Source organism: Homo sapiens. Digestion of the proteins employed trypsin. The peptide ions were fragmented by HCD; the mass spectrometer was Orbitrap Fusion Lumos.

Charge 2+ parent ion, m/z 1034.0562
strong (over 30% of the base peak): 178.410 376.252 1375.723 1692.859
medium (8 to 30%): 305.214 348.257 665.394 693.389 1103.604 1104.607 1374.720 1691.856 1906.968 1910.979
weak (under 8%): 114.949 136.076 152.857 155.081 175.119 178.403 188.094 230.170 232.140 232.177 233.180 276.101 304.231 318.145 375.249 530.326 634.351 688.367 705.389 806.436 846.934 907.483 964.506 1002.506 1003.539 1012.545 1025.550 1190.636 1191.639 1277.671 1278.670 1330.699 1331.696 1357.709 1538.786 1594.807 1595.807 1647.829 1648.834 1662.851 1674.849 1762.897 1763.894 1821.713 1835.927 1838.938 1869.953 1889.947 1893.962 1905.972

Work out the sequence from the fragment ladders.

Precursor neutral mass is 2066.098 Da (m/z 1034.0562, charge state 2+).

y series from the C-terminal end, starting value H2O + H+ (19.018):
y1 175.119: +156.101 = R
y? 634.351: +459.232 = an open gap
y? 705.389: +71.038 = A
y? 806.436: +101.047 = T
y? 907.483: +101.047 = T
y? 1103.604: +196.121 = possibly P + V
y? 1190.636: +87.032 = S
y? 1277.671: +87.035 = S
y? 1374.720: +97.049 = P
y? 1594.807: +220.087 = possibly G + Y
y? 1691.856: +97.049 = P
Gap from the last y ion to MH+: 375.25 = A with the terminal +304.21

The b ladder begins at 1.007 (a proton) and is read from the N-terminus:
b1 376.252: +375.245 = A with the terminal +304.21
b3 530.326: +154.074 = possibly G + P
b4 693.389: +163.063 = Y
b? 964.506: +271.117 = possibly D + R

Between the cleavages of b 530.326 and y 1594.807, by the precursor mass: 57.02 = G

Reading, N- to C-terminus: (+304.21)-APGYPSS<gap 196.121>TTA<gap 459.232>R (unresolved stretches are given as masses).

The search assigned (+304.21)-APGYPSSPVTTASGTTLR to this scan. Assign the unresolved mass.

196.121 Da is PV, whose residues add up to 196.121.
459.232 Da is SGTTL, whose residues add up to 459.233.
Total: 2066.097 Da calculated, 2066.098 Da from the precursor.

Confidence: high, 99%
Fragment annotation: 175.119 y1; 634.351 y6; 705.389 y7; 806.436 y8; 907.483 y9; 1103.604 y11; 1190.636 y12; 1277.671 y13; 1374.720 y14; 1594.807 y16; 1691.856 y17; 376.252 b1; 530.326 b3; 693.389 b4; 964.506 b7; 688.367 y7-NH3; 348.257 a1; 665.394 a4; 1025.550 prec-NH3++; 318.145 internal-PGY; 136.076 imm. Y; 305.214 tag ion; 1104.607 y11 isotope; 1191.639 y12 isotope; 1278.670 y13 isotope